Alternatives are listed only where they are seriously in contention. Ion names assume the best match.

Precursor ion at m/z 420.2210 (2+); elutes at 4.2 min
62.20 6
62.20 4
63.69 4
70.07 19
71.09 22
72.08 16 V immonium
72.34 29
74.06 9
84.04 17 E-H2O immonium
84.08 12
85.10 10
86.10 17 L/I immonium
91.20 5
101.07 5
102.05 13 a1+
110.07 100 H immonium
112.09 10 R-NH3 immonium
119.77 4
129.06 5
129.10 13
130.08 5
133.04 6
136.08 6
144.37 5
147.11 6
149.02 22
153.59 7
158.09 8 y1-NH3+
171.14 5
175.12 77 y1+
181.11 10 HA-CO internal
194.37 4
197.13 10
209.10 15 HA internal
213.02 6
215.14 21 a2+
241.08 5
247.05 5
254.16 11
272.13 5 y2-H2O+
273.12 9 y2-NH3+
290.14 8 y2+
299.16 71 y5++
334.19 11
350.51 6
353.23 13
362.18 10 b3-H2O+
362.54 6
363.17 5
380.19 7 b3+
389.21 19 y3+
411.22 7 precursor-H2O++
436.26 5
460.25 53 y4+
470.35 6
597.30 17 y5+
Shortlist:
#1 ELHAVDR, 99%
Formula: C35H58N12O12; Theoretical neutral mass: 838.4297 Da; Error: -2.7 ppm; Share of listed intensity explained: 63%; Source protein: Glycogen operon protein GlgX-like protein (glgX, A0A0K2GH55); Organism: Nitrospira moscoviensis

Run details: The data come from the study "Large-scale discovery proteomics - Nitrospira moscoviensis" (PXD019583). The sample material stems from Nitrospira moscoviensis. Sample conditions: run type: fraction series; strain: M-1; genome: NZ_CP011801.1; material: cells; medium: NOB mineral salts medium with nitrite; setting: membrane bioreactor, steady state; extract: soluble protein fraction, high pH reversed-phase fractionated; fraction: high pH fraction 8. enzyme=trypsin. For these measurements the instrument was Q Exactive.